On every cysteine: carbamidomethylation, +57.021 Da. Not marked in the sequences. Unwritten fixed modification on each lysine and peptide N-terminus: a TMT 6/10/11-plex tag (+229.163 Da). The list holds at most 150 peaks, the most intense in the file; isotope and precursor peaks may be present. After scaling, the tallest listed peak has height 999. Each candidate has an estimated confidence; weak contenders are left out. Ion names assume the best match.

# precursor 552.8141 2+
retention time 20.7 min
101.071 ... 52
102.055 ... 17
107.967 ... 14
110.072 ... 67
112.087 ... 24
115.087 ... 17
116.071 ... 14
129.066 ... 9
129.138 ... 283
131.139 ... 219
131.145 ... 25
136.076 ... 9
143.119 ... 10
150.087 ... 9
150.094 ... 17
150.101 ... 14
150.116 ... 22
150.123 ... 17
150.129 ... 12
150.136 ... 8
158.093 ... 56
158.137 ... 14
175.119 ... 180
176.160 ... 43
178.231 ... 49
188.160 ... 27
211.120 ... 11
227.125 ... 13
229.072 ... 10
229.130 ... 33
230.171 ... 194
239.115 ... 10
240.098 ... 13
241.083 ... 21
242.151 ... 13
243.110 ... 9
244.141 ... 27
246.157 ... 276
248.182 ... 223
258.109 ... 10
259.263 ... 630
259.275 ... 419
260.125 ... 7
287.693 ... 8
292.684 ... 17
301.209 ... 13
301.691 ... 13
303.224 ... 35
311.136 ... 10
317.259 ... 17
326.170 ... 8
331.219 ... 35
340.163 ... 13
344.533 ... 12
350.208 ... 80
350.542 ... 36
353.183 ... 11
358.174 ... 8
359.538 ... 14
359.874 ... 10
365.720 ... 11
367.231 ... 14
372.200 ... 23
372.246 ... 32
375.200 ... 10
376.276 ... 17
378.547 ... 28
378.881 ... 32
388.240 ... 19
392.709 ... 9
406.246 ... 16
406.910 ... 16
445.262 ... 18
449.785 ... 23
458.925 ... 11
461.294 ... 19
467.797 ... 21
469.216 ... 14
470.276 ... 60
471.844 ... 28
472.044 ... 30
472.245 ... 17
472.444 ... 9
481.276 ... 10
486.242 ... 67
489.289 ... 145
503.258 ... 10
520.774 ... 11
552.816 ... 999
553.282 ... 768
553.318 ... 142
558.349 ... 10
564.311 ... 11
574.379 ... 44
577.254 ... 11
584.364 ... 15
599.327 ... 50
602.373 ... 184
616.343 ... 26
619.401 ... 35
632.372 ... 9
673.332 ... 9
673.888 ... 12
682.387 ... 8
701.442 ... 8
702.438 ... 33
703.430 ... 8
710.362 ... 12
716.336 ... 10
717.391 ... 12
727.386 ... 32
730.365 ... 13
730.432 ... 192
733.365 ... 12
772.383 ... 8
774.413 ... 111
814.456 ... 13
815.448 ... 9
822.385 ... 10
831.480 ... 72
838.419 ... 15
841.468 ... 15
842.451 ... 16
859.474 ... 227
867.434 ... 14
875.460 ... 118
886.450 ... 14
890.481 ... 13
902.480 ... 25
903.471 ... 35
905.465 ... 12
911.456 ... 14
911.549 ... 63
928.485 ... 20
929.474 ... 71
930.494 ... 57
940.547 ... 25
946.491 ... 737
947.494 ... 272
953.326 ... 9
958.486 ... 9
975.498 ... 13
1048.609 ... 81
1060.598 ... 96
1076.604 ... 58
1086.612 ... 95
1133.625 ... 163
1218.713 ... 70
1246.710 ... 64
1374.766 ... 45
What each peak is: y1 175.119 | y2 246.157 | y3 375.200 | y4 503.258 | y5 616.343 | y6 717.391 | y7 774.413 | b1 331.219 | b2 388.240 | b3 489.289 | b4 602.373 | b5 730.432 | b6 859.474 | y1-NH3 158.093 | y2-NH3 229.130 | y3-NH3 358.174 | b4-H2O 584.364 | b6-H2O 841.468 | b6-NH3 842.451 | a1 303.224 | a3 461.294 | a4 574.379 | a5 702.438 | a6 831.480 | p^2+ 552.816 | internal-TLQE 472.245 | imm(Q) 101.071 | imm(E) 102.055 | imm(R-NH3) 112.087 | cleaved tag 230.171 | reporter 129.138 | reporter 131.139 | reporter 131.145 | p^2+ isotope 553.318
Proposed peptide: TGTLQEAR
Certainty: 99%
Modified residues: only the fixed ones | Formula: C43[13C]4H82N13[15N]O16 | Monoisotopic mass: 1103.6138 Da | Precursor error: -0.1 ppm | Cleavages seen: 7 of 7 | Taxon: Bacillus subtilis | Order taken from the database: none

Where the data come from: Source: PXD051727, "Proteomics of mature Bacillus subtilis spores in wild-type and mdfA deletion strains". The sample was taken from Bacillus subtilis PY79. Conditions of this sample: strain: PY79; material: mature spores; extract: high pH reversed-phase peptide fraction; fraction: 7. Protein cleavage by trypsin. The instrument was Orbitrap Fusion.